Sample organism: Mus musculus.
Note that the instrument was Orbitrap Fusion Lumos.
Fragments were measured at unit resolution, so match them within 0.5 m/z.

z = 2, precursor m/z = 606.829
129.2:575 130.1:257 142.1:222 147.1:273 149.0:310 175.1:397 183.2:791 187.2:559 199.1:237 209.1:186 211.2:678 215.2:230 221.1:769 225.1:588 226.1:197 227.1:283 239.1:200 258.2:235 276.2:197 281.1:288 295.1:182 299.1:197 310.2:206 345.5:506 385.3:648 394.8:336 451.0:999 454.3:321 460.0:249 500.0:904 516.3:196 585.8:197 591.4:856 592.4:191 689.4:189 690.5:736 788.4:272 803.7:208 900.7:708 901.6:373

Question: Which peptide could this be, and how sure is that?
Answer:
1) LTPIVHS[+79.9663]PLR | near certain, 99%

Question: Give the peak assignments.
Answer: y1 at 175.1, y3 at 385.3, y5 at 689.4, y5(2+) at 345.5, y6 at 788.4, y6(2+) at 394.8, y8(2+) at 500.0, b2 at 215.2, y4-H3PO4 at 454.3, y5-H3PO4 at 591.4, y6-H3PO4 at 690.5, y7-H3PO4 at 803.7, y8-H3PO4 at 900.7, a2 at 187.2, y8-H3PO4(2+) or y7(2+) at 451.0, y5-H3PO4 isotope at 592.4